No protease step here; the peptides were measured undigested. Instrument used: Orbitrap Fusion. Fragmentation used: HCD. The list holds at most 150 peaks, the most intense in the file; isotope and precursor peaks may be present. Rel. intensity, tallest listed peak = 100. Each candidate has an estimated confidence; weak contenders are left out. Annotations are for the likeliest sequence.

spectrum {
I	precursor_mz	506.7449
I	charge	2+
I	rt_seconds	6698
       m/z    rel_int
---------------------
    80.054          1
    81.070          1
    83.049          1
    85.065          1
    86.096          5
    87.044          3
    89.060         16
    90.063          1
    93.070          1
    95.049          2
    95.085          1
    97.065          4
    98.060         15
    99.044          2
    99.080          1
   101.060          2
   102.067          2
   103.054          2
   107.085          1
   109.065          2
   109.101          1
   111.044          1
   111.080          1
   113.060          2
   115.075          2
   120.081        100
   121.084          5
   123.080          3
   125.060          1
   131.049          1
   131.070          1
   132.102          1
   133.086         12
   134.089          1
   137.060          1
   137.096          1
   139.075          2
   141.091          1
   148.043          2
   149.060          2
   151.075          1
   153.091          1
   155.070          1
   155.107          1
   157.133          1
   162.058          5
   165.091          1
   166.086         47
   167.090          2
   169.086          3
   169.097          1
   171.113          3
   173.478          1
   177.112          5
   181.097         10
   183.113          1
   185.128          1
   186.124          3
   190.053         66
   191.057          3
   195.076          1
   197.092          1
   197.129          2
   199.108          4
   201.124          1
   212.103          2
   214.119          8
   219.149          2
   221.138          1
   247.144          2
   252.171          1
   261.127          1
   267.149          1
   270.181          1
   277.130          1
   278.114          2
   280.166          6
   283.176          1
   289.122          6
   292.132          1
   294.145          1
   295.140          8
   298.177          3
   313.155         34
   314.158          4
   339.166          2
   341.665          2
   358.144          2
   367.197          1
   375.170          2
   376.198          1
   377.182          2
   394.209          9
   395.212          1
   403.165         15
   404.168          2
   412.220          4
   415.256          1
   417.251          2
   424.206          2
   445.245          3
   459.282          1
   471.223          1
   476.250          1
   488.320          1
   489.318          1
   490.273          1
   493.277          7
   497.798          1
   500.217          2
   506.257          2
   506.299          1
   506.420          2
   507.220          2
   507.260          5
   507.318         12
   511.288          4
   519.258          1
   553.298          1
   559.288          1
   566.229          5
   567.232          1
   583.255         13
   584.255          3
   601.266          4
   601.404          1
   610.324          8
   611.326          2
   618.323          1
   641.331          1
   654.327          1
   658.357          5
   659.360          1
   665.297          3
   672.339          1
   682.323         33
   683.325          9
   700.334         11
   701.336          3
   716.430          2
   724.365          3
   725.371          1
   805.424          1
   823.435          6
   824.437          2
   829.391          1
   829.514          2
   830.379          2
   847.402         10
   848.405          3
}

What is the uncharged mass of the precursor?
1011.475 Da. Working: subtract the proton mass 1.00728 from the m/z, then multiply by 2.

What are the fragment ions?
y1 +F = 166.086, y2 +F = 313.155, y3 +V = 412.220, y5 +PT = 610.324, y6 +N = 724.365, y7 +V = 823.435, b1 +[+42.0106]-M[+15.9949] = 190.053, b2 +V = 289.122, b3 +N = 403.165, b4 +P = 500.217, b5 +T = 601.266, b6 +V = 700.334, b7 +F = 847.402, y7-H2O = 805.424, b3-CH4SO = 339.166, b5-H2O = 583.255, b6-H2O = 682.323, b7-H2O = 829.391, b7-NH3 = 830.379, a1 = 162.058, a2 = 261.127, a3 = 375.170, a6 = 672.339, internal PT-CO = 171.113, internal PT-H2O = 181.097, internal TV-H2O = 183.113, internal VN-CO = 186.124, internal PT = 199.108, internal TV = 201.124, internal NP = 212.103, internal VN = 214.119, internal VF-CO = 219.149, internal VF = 247.144, internal PTV-H2O = 280.166, internal PTV = 298.177, internal PTVF = 445.245, imm F = 120.081, imm F isotope = 121.084, y1 isotope = 167.090, b1 isotope = 191.057, y2 isotope = 314.158, b3 isotope = 404.168, b5-H2O isotope = 584.255, y5 isotope = 611.326, b6-H2O isotope = 683.325, b6 isotope = 701.336, y6 isotope = 725.371, y7 isotope = 824.437, b7 isotope = 848.405

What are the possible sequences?
[+42.0106]-M[+15.9949]VNPTVFF - confident